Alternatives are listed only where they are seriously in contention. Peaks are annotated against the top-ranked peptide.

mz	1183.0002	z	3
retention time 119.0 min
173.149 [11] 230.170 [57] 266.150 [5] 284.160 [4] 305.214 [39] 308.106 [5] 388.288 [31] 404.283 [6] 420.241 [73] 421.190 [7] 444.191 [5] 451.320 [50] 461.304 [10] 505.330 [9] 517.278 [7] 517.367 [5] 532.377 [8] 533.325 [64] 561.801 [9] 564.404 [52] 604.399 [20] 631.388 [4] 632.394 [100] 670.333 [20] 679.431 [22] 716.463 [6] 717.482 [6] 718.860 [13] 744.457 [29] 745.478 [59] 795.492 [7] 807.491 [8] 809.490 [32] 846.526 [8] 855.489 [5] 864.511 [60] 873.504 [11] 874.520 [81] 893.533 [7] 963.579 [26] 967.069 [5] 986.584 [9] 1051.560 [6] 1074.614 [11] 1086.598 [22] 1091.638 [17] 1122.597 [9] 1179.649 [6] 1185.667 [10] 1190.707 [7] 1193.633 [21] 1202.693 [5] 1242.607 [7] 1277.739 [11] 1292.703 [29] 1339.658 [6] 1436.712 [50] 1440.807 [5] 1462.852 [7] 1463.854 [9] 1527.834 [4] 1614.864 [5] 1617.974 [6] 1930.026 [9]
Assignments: y1 +K[TMTpro] (451.320); y2 +L (564.404); y3 +D (679.431); y4 +Q (807.491); y5 +G (864.511); y6 +V (963.579); y7 +Q (1091.638); y8 +V (1190.707); y9 +S (1277.739); y10 +Y (1440.807); y11 +S (1527.834); y12 +S (1614.864); y15 +PAF (1930.026); b1 +[TMTpro]-D (420.241); b2 +L (533.325); b3 +V (632.394); b4 +I (745.478); b5 +E (874.520); b7 +PD (1086.598); b8 +V (1185.667); b9 +K[TMTpro] (1617.974); b9²⁺ (809.490); b11²⁺ +PA (893.533); b12²⁺ +F (967.069); b18²⁺ (1292.703); y7-NH3 (1074.614); a2 (505.330); a3 (604.399); a4 (717.482); a5 (846.526); int. VK[TMTpro] (532.377); int. PDVK[TMTpro] (744.457); tag ion (305.214)
Match: [TMTpro]-DLVIEPDVK[TMTpro]PAFSSYSVQVGQDLK[TMTpro] - 99%
Mass error: -0.4 ppm | Intensity explained: 71% | Bond coverage: 21 of 23 | Protein match: Titin (TTN, Q8WZ42) | Location: 24152-24175 | Taxon: Homo sapiens | Neutral mass: 3545.979 Da | Order taken from the database: P6-D7, P10-A11

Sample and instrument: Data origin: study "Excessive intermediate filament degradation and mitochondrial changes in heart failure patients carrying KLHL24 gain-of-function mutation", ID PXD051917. Organism: Homo sapiens. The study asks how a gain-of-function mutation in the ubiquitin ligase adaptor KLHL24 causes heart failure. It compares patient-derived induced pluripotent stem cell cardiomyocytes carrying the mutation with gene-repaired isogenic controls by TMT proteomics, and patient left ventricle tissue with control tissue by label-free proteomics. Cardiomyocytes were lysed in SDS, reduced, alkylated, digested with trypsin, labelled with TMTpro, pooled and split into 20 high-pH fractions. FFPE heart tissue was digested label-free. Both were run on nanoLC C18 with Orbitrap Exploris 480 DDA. The protease used was trypsin. Data were collected with HCD fragmentation on Orbitrap Exploris 480.